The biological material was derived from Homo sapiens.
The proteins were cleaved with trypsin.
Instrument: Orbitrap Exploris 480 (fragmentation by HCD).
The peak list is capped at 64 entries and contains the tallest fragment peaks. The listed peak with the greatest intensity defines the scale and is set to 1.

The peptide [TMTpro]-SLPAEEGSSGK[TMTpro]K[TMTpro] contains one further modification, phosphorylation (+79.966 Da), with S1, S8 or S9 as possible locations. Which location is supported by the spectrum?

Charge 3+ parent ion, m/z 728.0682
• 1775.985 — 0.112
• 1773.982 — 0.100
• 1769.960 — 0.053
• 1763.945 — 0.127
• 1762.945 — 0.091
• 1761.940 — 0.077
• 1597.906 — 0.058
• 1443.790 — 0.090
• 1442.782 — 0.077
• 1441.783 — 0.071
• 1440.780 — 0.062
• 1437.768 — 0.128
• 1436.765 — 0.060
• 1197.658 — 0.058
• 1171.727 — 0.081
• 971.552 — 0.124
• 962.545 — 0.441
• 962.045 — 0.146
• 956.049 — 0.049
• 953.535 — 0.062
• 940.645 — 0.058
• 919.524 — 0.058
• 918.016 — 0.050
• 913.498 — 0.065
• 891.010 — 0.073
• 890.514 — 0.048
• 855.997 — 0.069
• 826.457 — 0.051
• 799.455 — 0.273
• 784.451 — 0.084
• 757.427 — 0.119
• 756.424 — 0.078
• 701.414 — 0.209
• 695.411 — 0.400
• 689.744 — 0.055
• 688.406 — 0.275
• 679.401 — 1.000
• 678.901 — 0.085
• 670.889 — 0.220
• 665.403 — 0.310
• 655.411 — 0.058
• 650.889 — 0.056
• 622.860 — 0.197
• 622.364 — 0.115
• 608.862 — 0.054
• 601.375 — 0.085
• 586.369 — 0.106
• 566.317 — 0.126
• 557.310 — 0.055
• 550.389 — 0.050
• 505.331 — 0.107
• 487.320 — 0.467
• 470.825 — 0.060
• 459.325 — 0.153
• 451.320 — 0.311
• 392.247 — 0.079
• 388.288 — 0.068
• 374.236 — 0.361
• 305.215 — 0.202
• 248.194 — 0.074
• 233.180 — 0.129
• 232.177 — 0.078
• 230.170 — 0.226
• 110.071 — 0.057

Compatible with y6++ at 586.369, y10++ at 799.455 and y6 at 1171.727: S1. Not compatible: S8. Judged by y6++ at 586.369, y10++ at 799.455 and y6 at 1171.727, the fit is to S1 and not to S9. The residue carrying it is S1: [TMTpro]-S[Phospho]LPAEEGSSGK[TMTpro]K[TMTpro].

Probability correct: 99%
Matched peaks:
| m/z | ion |
|---|---|
| 451.320 | y1 |
| 940.645 | y3 |
| 470.825 | y3++ |
| 1171.727 | y6 |
| 586.369 | y6++ |
| 650.889 | y7++ |
| 1597.906 | y10 |
| 799.455 | y10++ |
| 855.997 | y11++ |
| 505.331 | y4-H2O++ |
| 487.320 | b2-H3PO4 |
| 655.411 | b4-H3PO4 |
| 784.451 | b5-H3PO4 |
| 913.498 | b6-H3PO4 |
| 695.411 | parent-H3PO4+++ |
| 305.215 | intact tag |